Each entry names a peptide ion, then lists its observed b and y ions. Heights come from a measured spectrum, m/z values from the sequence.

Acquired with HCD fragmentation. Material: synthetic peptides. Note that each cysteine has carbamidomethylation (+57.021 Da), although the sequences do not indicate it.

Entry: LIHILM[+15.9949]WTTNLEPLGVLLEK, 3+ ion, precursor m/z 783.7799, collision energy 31
> 147.113 40 = y1
> 227.175 80 = b2
> 276.155 70 = y2
> 364.234 290 = b3
> 389.239 110 = y3
> 434.779 200 = y8^2
> 477.318 160 = b4
> 502.324 160 = y4
> 512.786 20 = b8^2
> 590.402 130 = b5
> 658.413 270 = y6
> 676.873 30 = b11^2
> 737.438 230 = b6
> 771.497 110 = y7
> 868.550 999 = y8
> 923.517 140 = b7
> 924.508 80 = b16^2
> 997.593 180 = y9
> 1024.565 90 = b8
> 1110.677 40 = y10
> 1239.655 90 = b10

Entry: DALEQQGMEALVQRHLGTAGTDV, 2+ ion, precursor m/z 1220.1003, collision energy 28
> 300.155 158 = b3
> 429.198 158 = b4
> 557.257 158 = b5
> 620.289 158 = y7
> 685.315 158 = b6
> 733.373 210 = y8
> 853.918 263 = b15^2
> 870.432 158 = y9
> 877.946 105 = y17^2
> 910.460 263 = b16^2
> 938.970 210 = b17^2
> 941.976 158 = y18^2
> 989.494 421 = b18^2
> 1002.420 105 = b9
> 1006.005 210 = y19^2
> 1025.013 526 = b19^2
> 1026.533 210 = y10
> 1053.523 210 = b20^2
> 1070.526 315 = y20^2
> 1104.047 263 = b21^2
> 1127.068 210 = y21^2
> 1154.591 315 = y11
> 1161.561 999 = b22^2
> 1162.587 368 = y22^2
> 1253.660 210 = y12
> 1366.744 105 = y13

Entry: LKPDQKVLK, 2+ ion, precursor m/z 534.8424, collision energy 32
> 147.113 60 = y1
> 242.186 180 = b2
> 260.197 20 = y2
> 359.265 10 = y3
> 405.248 20 = b7^2
> 414.253 260 = y7^2
> 478.300 90 = y8^2
> 487.360 20 = y4
> 615.419 80 = y5
> 730.446 30 = y6
> 809.488 40 = b7
> 827.499 999 = y7

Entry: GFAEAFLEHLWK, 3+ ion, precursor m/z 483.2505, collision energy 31
> 147.113 280 = y1
> 205.097 859 = b2
> 276.134 180 = b3
> 292.171 30 = y4^2
> 333.192 450 = y2
> 405.177 20 = b4
> 413.235 190 = y6^2
> 446.276 270 = y3
> 486.769 450 = y7^2
> 522.287 719 = y8^2
> 583.335 470 = y4
> 586.809 250 = y9^2
> 622.327 509 = y10^2
> 712.378 839 = y5
> 825.462 999 = y6
> 972.530 639 = y7
> 1043.567 719 = y8

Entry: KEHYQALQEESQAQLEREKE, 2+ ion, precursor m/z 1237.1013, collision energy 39
> 258.145 423 = b2
> 276.155 135 = y2
> 395.204 999 = b3
> 405.198 96 = y3
> 558.267 615 = b4
> 561.299 922 = y4
> 672.315 58 = b11^2
> 686.326 327 = b5
> 690.342 327 = y5
> 757.363 384 = b6
> 803.426 307 = y6
> 870.447 327 = b7
> 931.484 211 = y7
> 998.505 77 = b8
> 1002.521 346 = y8
> 1035.006 38 = b17^2
> 1108.533 77 = y18^2
> 1127.548 38 = b9
> 1130.580 135 = y9
> 1217.612 500 = y10
> 1256.591 38 = b10
> 1346.655 230 = y11
> 1475.697 135 = y12
> 1603.756 58 = y13

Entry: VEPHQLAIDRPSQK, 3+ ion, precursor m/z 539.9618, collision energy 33
> 147.113 105 = y1
> 229.118 421 = b2
> 308.182 70 = y5^2
> 422.238 35 = y7^2
> 457.756 53 = y8^2
> 459.256 53 = y4
> 514.298 105 = y9^2
> 578.328 298 = y10^2
> 615.357 88 = y5
> 646.857 473 = y11^2
> 695.383 999 = y12^2
> 730.384 88 = y6
> 759.905 35 = y13^2
> 775.410 53 = b7
> 843.468 88 = y7
> 914.505 140 = y8
> 1027.589 140 = y9
> 1155.648 140 = y10

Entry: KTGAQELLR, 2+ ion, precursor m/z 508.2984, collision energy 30
> 175.119 100 = y1
> 230.150 90 = b2
> 288.203 20 = y2
> 358.208 10 = b4
> 401.287 60 = y3
> 444.251 50 = y8^2
> 530.330 70 = y4
> 615.310 30 = b6
> 658.388 120 = y5
> 728.394 30 = b7
> 729.425 80 = y6
> 786.447 729 = y7
> 841.478 30 = b8
> 887.495 999 = y8

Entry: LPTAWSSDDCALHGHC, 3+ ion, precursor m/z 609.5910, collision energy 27
> 179.048 676 = y1
> 211.144 264 = b2
> 255.598 59 = y4^2
> 312.140 59 = y5^2
> 312.192 147 = b3
> 316.107 88 = y2
> 373.129 206 = y3
> 383.229 176 = b4
> 427.673 176 = y7^2
> 485.187 118 = y8^2
> 510.188 264 = y4
> 569.308 118 = b5
> 586.216 294 = y10^2
> 623.272 147 = y5
> 629.732 676 = y11^2
> 656.340 88 = b6
> 694.309 88 = y6
> 722.772 970 = y12^2
> 758.291 676 = y13^2
> 808.814 999 = y14^2
> 824.862 88 = b15^2
> 854.340 88 = y7
> 857.341 411 = y15^2
> 973.426 59 = b9
> 1258.458 147 = y11

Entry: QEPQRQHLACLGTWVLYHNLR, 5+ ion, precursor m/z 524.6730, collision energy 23
> 175.119 42 = y1
> 258.108 125 = b2
> 270.156 125 = y4^2
> 351.688 166 = y5^2
> 363.525 125 = b9^3
> 367.538 125 = y8^3
> 401.221 166 = y9^3
> 402.246 125 = y3
> 408.230 416 = y6^2
> 416.868 291 = b10^3
> 452.723 125 = b7^2
> 457.764 624 = y7^2
> 473.570 83 = b12^3
> 509.265 166 = b8^2
> 511.266 42 = y12^3
> 539.305 333 = y4
> 544.783 166 = b9^2
> 550.804 874 = y8^2
> 601.327 583 = y9^2
> 624.799 874 = b10^2
> 629.838 999 = y10^2
> 681.341 125 = b11^2
> 686.380 250 = y11^2
> 702.368 458 = y5
> 709.852 375 = b12^2
> 760.375 166 = b13^2
> 766.396 208 = y12^2
> 767.379 125 = b6
> 815.452 291 = y6
> 914.521 125 = y7

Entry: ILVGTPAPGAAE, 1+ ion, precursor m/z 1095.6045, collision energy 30
> 227.175 60 = b2
> 326.244 20 = b3
> 444.209 999 = y5
> 484.313 30 = b5
> 515.246 30 = y6
> 612.299 340 = y7
> 652.403 50 = b7
> 713.346 40 = y8
> 770.368 20 = y9
> 869.436 20 = y10